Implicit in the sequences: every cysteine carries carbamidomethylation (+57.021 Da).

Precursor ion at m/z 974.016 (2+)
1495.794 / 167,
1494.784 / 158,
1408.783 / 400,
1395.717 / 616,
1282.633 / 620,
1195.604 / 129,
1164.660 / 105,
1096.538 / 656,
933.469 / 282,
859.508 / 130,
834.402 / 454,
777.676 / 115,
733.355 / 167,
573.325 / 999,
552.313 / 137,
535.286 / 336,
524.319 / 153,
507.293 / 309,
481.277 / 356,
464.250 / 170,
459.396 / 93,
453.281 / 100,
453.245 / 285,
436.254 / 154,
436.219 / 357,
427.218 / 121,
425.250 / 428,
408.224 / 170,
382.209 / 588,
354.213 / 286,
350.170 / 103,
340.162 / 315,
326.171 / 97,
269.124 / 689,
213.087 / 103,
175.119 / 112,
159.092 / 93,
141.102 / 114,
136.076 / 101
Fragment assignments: y(5)+ (573.325) | y(6)+ +C (733.355) | y(7)+ +T (834.402) | y(8)+ +V (933.469) | y(9)+ +Y (1096.538) | y(10)+ +V (1195.604) | y(11)+ +S (1282.633) | y(12)+ +I (1395.717) | y(13)+ +V (1494.784) | b(4)+ (340.162) | b(5)+ +L (453.245) | b(6)+ +V (552.313) | b(5)-NH3+ (436.219) | b(6)-NH3+ (535.286) | a(2)+ (141.102) | a(5)+ (425.250) | a(6)+ (524.319) | int. PD (213.087) | int. PGN (269.124) | int. PDI (326.171) | int. SVY (350.170) | int. PGNL (382.209) | int. PDIT (427.218) | int. PGNLV (481.277) | Imm-Y (136.076) | y(13)+ iso1 (1495.794)
Assignment: APGNLVISVYVTCPDITK
Conf.: secure, 99%
Molecular formula: C87H143N21O27S
Backbone bonds with an ion: 10 of 17
Source protein: phosphoribosylformylglycinamidine synthase (KK1_045178, A0A151QUH5)
Location: 838-855
Organism: Cajanus cajan
Measured neutral mass: 1946.017 Da

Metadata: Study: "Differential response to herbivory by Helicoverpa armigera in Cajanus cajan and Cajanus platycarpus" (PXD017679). The sample is from Cajanus cajan. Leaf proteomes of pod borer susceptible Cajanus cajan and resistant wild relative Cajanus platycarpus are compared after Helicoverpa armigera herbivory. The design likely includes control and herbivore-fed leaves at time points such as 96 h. Protease used: trypsin. The instrument in this experiment was Q Exactive HF.